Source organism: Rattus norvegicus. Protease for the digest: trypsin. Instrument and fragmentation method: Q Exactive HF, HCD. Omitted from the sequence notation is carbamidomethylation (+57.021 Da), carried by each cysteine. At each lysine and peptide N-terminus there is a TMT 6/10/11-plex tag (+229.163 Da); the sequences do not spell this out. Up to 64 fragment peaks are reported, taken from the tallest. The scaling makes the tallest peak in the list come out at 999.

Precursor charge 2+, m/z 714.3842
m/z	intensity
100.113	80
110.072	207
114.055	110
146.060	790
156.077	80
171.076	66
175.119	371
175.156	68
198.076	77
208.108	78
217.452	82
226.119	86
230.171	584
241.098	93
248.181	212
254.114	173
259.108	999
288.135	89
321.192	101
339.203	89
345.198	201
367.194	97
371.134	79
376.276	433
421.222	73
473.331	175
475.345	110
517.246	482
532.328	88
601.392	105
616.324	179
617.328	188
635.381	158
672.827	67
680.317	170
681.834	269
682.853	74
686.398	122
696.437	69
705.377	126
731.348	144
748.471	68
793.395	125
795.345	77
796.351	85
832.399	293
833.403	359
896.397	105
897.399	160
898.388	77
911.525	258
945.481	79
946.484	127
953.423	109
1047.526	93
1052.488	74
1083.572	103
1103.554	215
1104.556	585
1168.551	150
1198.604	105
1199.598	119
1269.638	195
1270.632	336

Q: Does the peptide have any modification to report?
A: Yes, deamidation on N1.

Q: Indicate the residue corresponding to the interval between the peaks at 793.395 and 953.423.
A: The two peaks differ by 160.028; this matches cysteine (C) with carbamidomethylation, residue mass 160.031.

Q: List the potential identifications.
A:
1. N[Deamidated]GDYLCVK | high, 99%

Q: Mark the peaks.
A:
mz,ion
230.171,cleaved tag
345.198,b1
376.276,y1
475.345,y2
517.246,b3
635.381,y3
705.377,parent-H2O^2
793.395,b5
911.525,y5
953.423,b6
1052.488,b7
1083.572,y7